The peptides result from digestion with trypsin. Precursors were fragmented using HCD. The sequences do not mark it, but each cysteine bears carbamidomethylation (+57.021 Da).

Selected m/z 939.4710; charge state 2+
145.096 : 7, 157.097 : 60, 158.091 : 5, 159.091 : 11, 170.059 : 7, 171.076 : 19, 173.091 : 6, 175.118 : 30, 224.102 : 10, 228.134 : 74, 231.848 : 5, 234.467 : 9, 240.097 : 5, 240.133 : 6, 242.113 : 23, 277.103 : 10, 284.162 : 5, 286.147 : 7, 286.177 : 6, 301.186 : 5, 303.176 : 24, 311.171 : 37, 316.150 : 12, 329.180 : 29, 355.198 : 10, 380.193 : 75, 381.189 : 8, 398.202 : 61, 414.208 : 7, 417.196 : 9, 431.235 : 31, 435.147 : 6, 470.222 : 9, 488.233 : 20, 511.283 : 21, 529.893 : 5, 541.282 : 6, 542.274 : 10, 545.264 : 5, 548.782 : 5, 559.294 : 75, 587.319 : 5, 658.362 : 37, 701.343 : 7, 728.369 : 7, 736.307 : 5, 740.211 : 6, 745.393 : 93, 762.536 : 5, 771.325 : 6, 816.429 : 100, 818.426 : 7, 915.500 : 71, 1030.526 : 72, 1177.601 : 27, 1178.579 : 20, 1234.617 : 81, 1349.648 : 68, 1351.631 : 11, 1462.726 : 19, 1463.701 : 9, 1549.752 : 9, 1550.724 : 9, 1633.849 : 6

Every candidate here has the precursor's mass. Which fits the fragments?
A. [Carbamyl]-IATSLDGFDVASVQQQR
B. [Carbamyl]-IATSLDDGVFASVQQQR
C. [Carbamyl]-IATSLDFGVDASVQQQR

[Carbamyl]-IATSLDGFDVASVQQQR (A). The matched b and y ions number 18 for A, 14 for B and 15 for C.

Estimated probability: 0.99
Assigned peaks: 145.096 int AT-CO, 157.097 b1, 158.091 y1-NH3, 173.091 int AT, 175.118 y1, 228.134 b2, 286.147 y2-NH3, 301.186 a3, 303.176 y2, 311.171 b3-H2O, 316.150 int SLD, 329.180 b3, 398.202 b4-H2O, 414.208 y3-NH3, 417.196 int TSLD, 431.235 y3, 435.147 int DGFD, 511.283 b5-H2O, 541.282 y4-H2O, 559.294 y4, 658.362 y5, 701.343 b7, 728.369 y6-NH3, 745.393 y6, 816.429 y7, 915.500 y8, 1030.526 y9, 1177.601 y10, 1234.617 y11, 1349.648 y12, 1462.726 y13, 1549.752 y14